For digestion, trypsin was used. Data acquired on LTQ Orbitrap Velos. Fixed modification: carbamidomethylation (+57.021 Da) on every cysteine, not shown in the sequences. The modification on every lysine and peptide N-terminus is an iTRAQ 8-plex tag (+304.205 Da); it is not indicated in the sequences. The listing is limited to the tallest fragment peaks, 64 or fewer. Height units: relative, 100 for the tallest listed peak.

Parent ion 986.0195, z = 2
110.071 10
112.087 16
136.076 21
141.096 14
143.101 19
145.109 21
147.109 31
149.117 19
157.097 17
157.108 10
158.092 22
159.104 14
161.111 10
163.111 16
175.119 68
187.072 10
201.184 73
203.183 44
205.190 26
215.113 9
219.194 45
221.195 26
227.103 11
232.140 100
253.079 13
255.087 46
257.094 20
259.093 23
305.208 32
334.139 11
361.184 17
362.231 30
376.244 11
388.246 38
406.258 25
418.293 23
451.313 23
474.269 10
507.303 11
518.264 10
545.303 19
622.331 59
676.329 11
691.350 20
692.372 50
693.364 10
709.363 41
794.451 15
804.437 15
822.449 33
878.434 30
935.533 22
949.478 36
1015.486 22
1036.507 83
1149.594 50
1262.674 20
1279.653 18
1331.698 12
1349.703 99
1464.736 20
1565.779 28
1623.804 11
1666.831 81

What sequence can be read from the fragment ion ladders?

Converting the precursor at m/z 986.0195 (2+) to neutral mass gives 1970.024 Da.

y ions in order from the C-terminus, measured from water plus a proton (19.018):
y1 175.119: +156.101 = R
y2 232.140: +57.021 = G
y3 361.184: +129.044 = E
y4 474.269: +113.085 = L/I
y5 545.303: +71.034 = A
y6 692.372: +147.069 = F
y? 878.434: +186.062 = perhaps W, or A + D, or E + G (order unknown)
y? 949.478: +71.044 = A
y? 1036.507: +87.029 = S
y? 1149.594: +113.087 = L/I
y? 1262.674: +113.080 = L/I
y? 1349.703: +87.029 = S
y? 1464.736: +115.033 = possibly D
y? 1565.779: +101.043 = T
Step from the final y ion to the whole peptide (MH+): 405.25 = T with the terminal +304.21

With a proton (1.007) as the starting point, the b ladder from the N-terminus reads:
b1 406.258: +405.251 = T with the terminal +304.21
b2 507.303: +101.045 = T
b3 622.331: +115.028 = possibly D
b4 709.363: +87.032 = S
b5 822.449: +113.086 = L/I
b6 935.533: +113.084 = L/I
b? 1279.653: +344.120 = a gap of unknown composition

So far the sequence reads TT(115.028 Da)SLLSA(186.062 Da)FALEGR, with masses in place of the unread parts. L = Leu or Ile.

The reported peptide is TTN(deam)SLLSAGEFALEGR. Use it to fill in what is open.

N(deam) accounts for the 115.028 gap (calc. 115.027).
GE accounts for the 186.062 gap (calc. 186.064).
Its calculated mass is 1970.026 Da, and the precursor gives 1970.024.

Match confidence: secure
Ions assigned:
mz,ion
175.119,y1
232.140,y2
361.184,y3
474.269,y4
545.303,y5
692.372,y6
878.434,y8
949.478,y9
1036.507,y10
1149.594,y11
1262.674,y12
1349.703,y13
1464.736,y14
1565.779,y15
406.258,b1
507.303,b2
622.331,b3
709.363,b4
822.449,b5
935.533,b6
1279.653,b10
157.108,y1-H2O
158.092,y1-NH3
215.113,y2-NH3
1331.698,y13-H2O
691.350,b4-H2O
804.437,b5-H2O
794.451,a5
187.072,int GE
334.139,int GEF
112.087,imm R-NH3